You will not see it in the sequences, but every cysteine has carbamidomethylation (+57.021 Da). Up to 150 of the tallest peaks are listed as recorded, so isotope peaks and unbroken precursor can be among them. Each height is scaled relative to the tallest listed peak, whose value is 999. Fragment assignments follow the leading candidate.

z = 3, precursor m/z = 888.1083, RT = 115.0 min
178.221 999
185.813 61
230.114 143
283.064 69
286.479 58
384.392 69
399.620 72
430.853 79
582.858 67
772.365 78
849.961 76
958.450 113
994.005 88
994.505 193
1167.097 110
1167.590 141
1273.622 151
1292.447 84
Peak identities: 772.365 = y6, 958.450 = y8, 1273.622 = y11, 994.005 = y17(2+), 230.114 = b2, 994.505 = y17(2+) isotope
Putative IDs:
1. TQTPFTPENLFLAMLSVVHCNSR 0.60

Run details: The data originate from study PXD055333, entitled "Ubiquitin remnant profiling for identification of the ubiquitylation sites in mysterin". Taxon: Homo sapiens. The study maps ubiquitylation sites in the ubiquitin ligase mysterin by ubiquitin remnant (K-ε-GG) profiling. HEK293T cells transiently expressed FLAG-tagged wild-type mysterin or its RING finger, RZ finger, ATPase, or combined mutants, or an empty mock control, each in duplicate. Experimental condition: strain: HEK293T; material: cells; genotype: mysterin RING finger and ATPase mutant (H4014N/K2426A/K2775A) overexpression; extract: K-ε-GG ubiquitin remnant peptide enrichment. The proteins were cleaved with trypsin. For these measurements the instrument was Orbitrap Fusion Lumos and fragmentation was done by HCD.